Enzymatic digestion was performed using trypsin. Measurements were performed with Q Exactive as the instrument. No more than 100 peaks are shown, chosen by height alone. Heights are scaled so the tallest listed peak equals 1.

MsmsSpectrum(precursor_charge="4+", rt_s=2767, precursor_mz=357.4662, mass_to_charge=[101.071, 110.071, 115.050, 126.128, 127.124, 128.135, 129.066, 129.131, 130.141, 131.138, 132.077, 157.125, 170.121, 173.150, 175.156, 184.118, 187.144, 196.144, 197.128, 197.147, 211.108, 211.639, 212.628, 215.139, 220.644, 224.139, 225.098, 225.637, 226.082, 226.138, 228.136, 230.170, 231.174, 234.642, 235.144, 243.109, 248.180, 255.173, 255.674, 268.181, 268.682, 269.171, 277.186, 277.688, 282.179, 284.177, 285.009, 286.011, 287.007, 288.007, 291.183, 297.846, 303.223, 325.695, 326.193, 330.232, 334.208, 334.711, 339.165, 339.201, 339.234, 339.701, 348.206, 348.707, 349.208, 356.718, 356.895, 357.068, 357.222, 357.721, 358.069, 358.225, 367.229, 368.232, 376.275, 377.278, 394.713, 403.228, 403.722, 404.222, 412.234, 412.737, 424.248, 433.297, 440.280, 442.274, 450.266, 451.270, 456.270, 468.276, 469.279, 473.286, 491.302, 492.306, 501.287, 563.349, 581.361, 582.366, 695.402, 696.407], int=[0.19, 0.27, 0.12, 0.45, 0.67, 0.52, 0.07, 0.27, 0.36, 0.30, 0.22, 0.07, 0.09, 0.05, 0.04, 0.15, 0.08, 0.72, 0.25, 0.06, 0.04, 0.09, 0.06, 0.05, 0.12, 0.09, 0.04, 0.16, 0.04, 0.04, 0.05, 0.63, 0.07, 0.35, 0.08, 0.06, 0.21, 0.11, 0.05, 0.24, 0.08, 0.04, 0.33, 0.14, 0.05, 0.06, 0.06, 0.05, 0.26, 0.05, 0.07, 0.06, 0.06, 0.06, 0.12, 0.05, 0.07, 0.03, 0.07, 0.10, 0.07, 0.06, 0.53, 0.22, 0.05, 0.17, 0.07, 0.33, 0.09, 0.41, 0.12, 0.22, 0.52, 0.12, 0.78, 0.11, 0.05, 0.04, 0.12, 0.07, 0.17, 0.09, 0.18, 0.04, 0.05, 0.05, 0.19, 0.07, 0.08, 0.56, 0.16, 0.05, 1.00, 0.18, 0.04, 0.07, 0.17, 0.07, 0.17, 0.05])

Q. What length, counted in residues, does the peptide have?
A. Length: 8 residues.

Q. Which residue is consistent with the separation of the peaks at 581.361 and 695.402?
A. Here the gap is 114.041, a match for asparagine (N) with its residue mass of 114.043.

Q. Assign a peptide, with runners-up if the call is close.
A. [+229.1629]-HTLNQIDK[+229.1629], 0.99

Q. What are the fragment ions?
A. 101.071 Q immonium, 110.071 H immonium, 126.128 reporter, 127.124 reporter, 128.135 reporter, 129.131 reporter, 130.141 reporter, 131.138 reporter, 184.118 b1^2, 187.144 internal-TL-28, 197.128 internal-TL-18, 215.139 internal-TL, 225.637 b2-18^2, 226.138 b2-18^2 isotope, 228.136 internal-LN, 230.170 intact tag, 231.174 intact tag isotope, 234.642 b2^2, 235.144 b2^2 isotope, 243.109 internal-NQ, 282.179 b3-18^2, 291.183 b3^2, 339.201 b4-18^2, 339.234 a1, 339.701 b4-18^2 isotope, 348.206 b4^2, 348.707 b4^2 isotope, 349.208 b4^2 2nd isotope, 367.229 b1, 368.232 b1 isotope, 376.275 y1, 377.278 y1 isotope, 403.228 b5-18^2, 403.722 b5-17^2, 404.222 b5-17^2 isotope, 412.234 b5^2, 412.737 b5^2 isotope, 440.280 a2, 450.266 b2-18, 451.270 b2-18 isotope, 468.276 b2, 469.279 internal-LNQI, 491.302 y2, 492.306 y2 isotope, 563.349 b3-18, 581.361 b3, 582.366 b3 isotope, 695.402 b4, 696.407 b4 isotope

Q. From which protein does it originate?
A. Alpha-2-HS-glycoprotein (AHSG, A0A8C0P2U0), residues 58 to 65.

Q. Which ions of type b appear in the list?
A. b1, b2, b3, b4 and b5.

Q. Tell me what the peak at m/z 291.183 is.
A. That peak, m/z 291.183, is b3^2: the first 3 residues (HTL), charge 2+.

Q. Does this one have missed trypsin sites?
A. No.